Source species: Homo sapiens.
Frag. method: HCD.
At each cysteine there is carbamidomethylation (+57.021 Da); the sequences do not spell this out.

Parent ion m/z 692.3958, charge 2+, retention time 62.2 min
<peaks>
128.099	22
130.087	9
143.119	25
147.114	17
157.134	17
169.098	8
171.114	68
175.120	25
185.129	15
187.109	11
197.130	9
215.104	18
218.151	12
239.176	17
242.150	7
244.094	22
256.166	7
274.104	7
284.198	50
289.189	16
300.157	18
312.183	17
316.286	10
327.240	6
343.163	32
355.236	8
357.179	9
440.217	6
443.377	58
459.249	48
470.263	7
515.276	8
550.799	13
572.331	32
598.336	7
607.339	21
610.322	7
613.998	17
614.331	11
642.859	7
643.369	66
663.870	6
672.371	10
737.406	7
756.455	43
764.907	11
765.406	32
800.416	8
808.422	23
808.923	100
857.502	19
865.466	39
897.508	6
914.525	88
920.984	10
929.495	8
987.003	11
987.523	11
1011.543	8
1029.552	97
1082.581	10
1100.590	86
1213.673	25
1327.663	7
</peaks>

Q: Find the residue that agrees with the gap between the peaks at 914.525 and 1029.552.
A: Difference 115.027, in line with aspartate (D) (residue mass 115.027).

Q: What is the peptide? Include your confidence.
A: VALADGTLAIFHR
Confidence: 99%
Close rivals: none close

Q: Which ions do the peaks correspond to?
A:
1029.552,y9
914.525,y8
1100.590,y10
171.114,b2
643.369,y5
284.198,b3
459.249,y3
756.455,y6
572.331,y4
143.119,a2
175.120,y1
1213.673,y11
244.094,int. ADG
607.339,y11(2+)
857.502,y7
300.157,int. LAD
157.134,int. AL-28
185.129,int. AL
550.799,y10(2+)
1082.581,y10-18
357.179,int. LADG
355.236,b4
1011.543,y9-18
515.276,y9(2+)
598.336,y11-18(2+)
256.166,int. ALA
274.104,int. DGT
642.859,y12(2+)
470.263,b5
610.322,b7-18
327.240,a4

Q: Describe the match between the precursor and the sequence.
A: m/z (calc) = 692.3908; error = +7.2 ppm.

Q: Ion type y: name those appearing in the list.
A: y1, y3, y4, y5, y6, y7, y8, y9, y10, y11 and y12.

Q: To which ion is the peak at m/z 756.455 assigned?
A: The m/z 756.455 peak is y6, meaning the last 6 residues (LAIFHR), charge 1+.